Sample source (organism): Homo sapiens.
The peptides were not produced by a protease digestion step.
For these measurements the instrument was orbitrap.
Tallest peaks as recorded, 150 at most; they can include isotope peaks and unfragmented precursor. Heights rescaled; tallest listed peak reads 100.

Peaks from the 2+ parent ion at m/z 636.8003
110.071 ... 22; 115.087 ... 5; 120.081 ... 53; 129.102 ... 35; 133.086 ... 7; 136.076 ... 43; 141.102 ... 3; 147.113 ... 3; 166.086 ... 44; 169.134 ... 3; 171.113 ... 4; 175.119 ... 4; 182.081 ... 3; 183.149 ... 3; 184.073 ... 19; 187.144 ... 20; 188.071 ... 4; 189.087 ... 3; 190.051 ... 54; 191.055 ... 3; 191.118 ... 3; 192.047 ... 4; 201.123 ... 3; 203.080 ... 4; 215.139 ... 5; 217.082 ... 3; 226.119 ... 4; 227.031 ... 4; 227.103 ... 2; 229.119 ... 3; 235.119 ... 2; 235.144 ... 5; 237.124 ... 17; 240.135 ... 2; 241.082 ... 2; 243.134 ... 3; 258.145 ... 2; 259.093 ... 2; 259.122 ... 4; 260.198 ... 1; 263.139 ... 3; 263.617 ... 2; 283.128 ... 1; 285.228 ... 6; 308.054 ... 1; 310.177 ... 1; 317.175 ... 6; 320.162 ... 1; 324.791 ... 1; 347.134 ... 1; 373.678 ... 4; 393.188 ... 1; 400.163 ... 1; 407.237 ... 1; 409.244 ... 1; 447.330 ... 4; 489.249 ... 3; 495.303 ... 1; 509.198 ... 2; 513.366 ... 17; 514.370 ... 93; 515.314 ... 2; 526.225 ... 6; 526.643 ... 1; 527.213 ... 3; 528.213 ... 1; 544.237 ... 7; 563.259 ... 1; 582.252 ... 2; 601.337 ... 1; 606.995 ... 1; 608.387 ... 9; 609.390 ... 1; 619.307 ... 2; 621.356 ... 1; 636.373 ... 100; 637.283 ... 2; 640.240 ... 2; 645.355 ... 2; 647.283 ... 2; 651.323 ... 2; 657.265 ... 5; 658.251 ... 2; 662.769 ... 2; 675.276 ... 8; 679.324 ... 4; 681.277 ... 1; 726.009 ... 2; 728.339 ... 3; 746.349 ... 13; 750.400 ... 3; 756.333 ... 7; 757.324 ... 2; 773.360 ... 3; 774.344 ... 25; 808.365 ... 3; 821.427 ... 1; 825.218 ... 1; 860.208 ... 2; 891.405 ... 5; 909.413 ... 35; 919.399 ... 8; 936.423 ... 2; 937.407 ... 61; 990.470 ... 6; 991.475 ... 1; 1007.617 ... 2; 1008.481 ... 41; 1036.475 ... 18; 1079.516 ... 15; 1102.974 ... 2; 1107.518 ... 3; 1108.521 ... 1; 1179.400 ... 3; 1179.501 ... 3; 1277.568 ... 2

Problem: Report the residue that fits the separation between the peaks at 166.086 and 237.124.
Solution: The interval measures 71.038 and matches alanine (A), residue mass 71.037.

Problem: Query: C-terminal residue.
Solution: Phenylalanine (F)

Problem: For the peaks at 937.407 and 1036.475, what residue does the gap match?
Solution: They sit 99.068 apart, and that matches valine (V) (residue mass 99.068).

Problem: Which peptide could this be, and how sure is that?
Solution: EEERMVYVAF
ID confidence: high, 99%

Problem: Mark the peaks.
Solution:
166.086  y1
237.124  y2
259.093  b2
544.237  b4
675.276  b5
774.344  b6
937.407  b7
1036.475  b8
1107.518  b9
241.082  b2-H2O
526.225  b4-H2O
527.213  b4-NH3
657.265  b5-H2O
658.251  b5-NH3
756.333  b6-H2O
757.324  b6-NH3
919.399  b7-H2O
647.283  a5
746.349  a6
909.413  a7
1008.481  a8
1079.516  a9
120.081  immonium F
136.076  immonium Y
528.213  b4-NH3 isotope
1108.521  b9 isotope